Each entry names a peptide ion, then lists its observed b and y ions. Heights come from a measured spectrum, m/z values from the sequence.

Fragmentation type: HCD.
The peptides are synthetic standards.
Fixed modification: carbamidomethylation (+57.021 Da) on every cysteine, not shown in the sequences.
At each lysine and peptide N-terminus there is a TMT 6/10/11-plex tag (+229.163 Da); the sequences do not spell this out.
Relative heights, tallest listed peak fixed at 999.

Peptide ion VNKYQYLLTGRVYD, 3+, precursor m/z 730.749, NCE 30
  297.108; 194 "y(2)"
  329.239; 268 "b(1)"
  400.773; 194 "b(3)^2+"
  482.305; 418 "b(4)^2+"
  546.334; 760 "b(5)^2+"
  609.299; 119 "y(5)"
  627.866; 850 "b(6)^2+"
  684.408; 999 "b(7)^2+"
  710.347; 328 "y(6)"
  740.950; 626 "b(8)^2+"
  791.474; 224 "b(9)^2+"
  819.985; 75 "b(10)^2+"
  823.431; 447 "y(7)"
  874.483; 89 "y(12)^2+"
  931.504; 418 "y(13)^2+"
  936.515; 283 "y(8)"
  1099.578; 313 "y(9)"
  1227.637; 75 "y(10)"

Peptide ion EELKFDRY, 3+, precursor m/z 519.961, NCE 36
  182.081; 50 "y(1)"
  338.182; 400 "y(2)"
  359.213; 90 "b(1)"
  453.209; 20 "y(3)"
  479.802; 440 "b(4)^2+"
  488.255; 210 "b(2)"
  535.813; 100 "y(6)^2+"
  553.337; 150 "b(5)^2+"
  600.335; 100 "y(7)^2+"
  601.339; 70 "b(3)"
  610.850; 999 "b(6)^2+"

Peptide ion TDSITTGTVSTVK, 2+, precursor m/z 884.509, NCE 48
  331.218; 180 "b(1)"
  376.276; 380 "y(1)"
  446.245; 999 "b(2)"
  475.344; 110 "y(2)"
  533.277; 549 "b(3)"
  576.392; 40 "y(3)"
  618.374; 200 "y(10)^2+"
  646.361; 160 "b(4)"
  663.424; 60 "y(4)"
  719.404; 30 "y(12)^2+"
  747.409; 90 "b(5)"
  762.492; 20 "y(5)"
  848.456; 30 "b(6)"
  905.478; 50 "b(7)"
  1006.525; 30 "b(8)"

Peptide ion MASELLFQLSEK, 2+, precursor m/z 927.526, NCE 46
  361.211; 480 "b(1)"
  376.276; 240 "y(1)"
  432.248; 340 "b(2)"
  505.318; 80 "y(2)"
  519.280; 360 "b(3)"
  592.350; 160 "y(3)"
  648.322; 999 "b(4)"
  705.434; 80 "y(4)"
  761.406; 529 "b(5)"
  833.493; 30 "y(5)"
  874.491; 210 "b(6)"
  980.561; 30 "y(6)"
  1021.559; 50 "b(7)"
  1149.618; 20 "b(8)"

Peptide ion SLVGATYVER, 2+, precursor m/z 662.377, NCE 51
  175.119; 919 "y(1)"
  304.162; 80 "y(2)"
  317.202; 999 "b(1)"
  403.230; 40 "y(3)"
  430.286; 769 "b(2)"
  529.355; 440 "b(3)"
  566.293; 50 "y(4)"
  586.376; 839 "b(4)"
  657.413; 470 "b(5)"
  667.341; 20 "y(5)"
  758.461; 120 "b(6)"
  795.400; 40 "y(7)"
  894.468; 20 "y(8)"

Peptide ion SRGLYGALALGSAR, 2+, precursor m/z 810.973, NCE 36
  175.119; 999 "y(1)"
  246.156; 70 "y(2)"
  317.202; 110 "b(1)"
  333.188; 40 "y(3)"
  390.210; 100 "y(4)"
  467.769; 90 "b(7)^2+"
  473.303; 190 "b(2)"
  503.294; 60 "y(5)"
  524.311; 260 "b(8)^2+"
  559.830; 519 "b(9)^2+"
  574.331; 90 "y(6)"
  616.372; 230 "b(10)^2+"
  644.882; 290 "b(11)^2+"
  652.875; 90 "y(13)^2+"
  687.415; 50 "y(7)"
  688.398; 250 "b(12)^2+"
  758.452; 80 "y(8)"
  806.472; 60 "b(5)"
  815.473; 130 "y(9)"
  934.531; 110 "b(7)"
  978.537; 140 "y(10)"
  1047.615; 140 "b(8)"
  1091.621; 120 "y(11)"
  1118.652; 210 "b(9)"
  1148.642; 519 "y(12)"
  1231.736; 120 "b(10)"
  1288.757; 90 "b(11)"
  1375.790; 100 "b(12)"
  1446.827; 390 "b(13)"

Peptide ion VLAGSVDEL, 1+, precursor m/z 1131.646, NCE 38
  329.239; 999 "b(1)"
  442.323; 709 "b(2)"
  513.360; 380 "b(3)"
  570.381; 300 "b(4)"
  657.413; 320 "b(5)"
  756.482; 50 "b(6)"
  871.509; 210 "b(7)"
  1000.551; 50 "b(8)"

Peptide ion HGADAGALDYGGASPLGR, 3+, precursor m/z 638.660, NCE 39
  175.119; 80 "y(1)"
  212.629; 20 "b(2)^2+"
  221.642; 20 "y(4)^2+"
  232.140; 30 "y(2)"
  248.147; 40 "b(3)^2+"
  305.661; 300 "b(4)^2+"
  341.180; 210 "b(5)^2+"
  345.224; 20 "y(3)"
  367.229; 90 "b(1)"
  369.690; 999 "b(6)^2+"
  405.209; 230 "b(7)^2+"
  424.251; 50 "b(2)"
  442.277; 170 "y(4)"
  461.751; 20 "b(8)^2+"
  495.288; 60 "b(3)"
  519.264; 130 "b(9)^2+"
  529.309; 150 "y(5)"
  600.346; 70 "y(6)"
  610.315; 240 "b(4)"
  657.368; 220 "y(7)"
  681.352; 90 "b(5)"
  714.389; 599 "y(8)"
  738.373; 280 "b(6)"
  809.410; 380 "b(7)"
  877.453; 240 "y(9)"
  922.494; 30 "b(8)"
  992.480; 200 "y(10)"
  1037.521; 130 "b(9)"
  1105.564; 30 "y(11)"

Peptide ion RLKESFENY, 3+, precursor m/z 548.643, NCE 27
  182.081; 244 "y(1)"
  193.639; 23 "b(1)^2+"
  296.124; 116 "y(2)"
  428.810; 23 "b(3)^2+"
  493.332; 244 "b(4)^2+"
  536.848; 46 "b(5)^2+"
  610.382; 151 "b(6)^2+"
  674.903; 767 "b(7)^2+"
  731.925; 999 "b(8)^2+"

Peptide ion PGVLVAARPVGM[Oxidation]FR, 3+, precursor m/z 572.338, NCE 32
  175.119; 656 "y(1)"
  322.187; 62 "y(2)"
  361.686; 125 "y(6)^2+"
  384.244; 62 "b(2)"
  483.313; 343 "b(3)"
  497.324; 999 "b(8)^2+"
  526.244; 62 "y(4)"
  560.308; 62 "y(10)^2+"
  595.385; 94 "b(10)^2+"
  596.397; 500 "b(4)"
  616.850; 62 "y(11)^2+"
  623.895; 156 "b(11)^2+"
  694.895; 94 "y(13)^2+"
  695.465; 219 "b(5)"
  697.413; 250 "b(12)^2+"
  722.365; 468 "y(6)"
  766.502; 125 "b(6)"
  770.947; 187 "b(13)^2+"

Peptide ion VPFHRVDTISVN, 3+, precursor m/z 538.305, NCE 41
  133.061; 779 "y(1)"
  232.129; 60 "y(2)"
  329.239; 649 "b(1)"
  355.713; 20 "b(4)^2+"
  426.291; 20 "b(2)"
  433.764; 100 "b(5)^2+"
  483.298; 20 "b(6)^2+"
  540.811; 999 "b(7)^2+"
  573.360; 130 "b(3)"
  591.335; 430 "b(8)^2+"
  647.877; 140 "b(9)^2+"
  691.393; 140 "b(10)^2+"
  710.419; 80 "b(4)"
  1080.615; 40 "b(7)"
  1181.663; 50 "b(8)"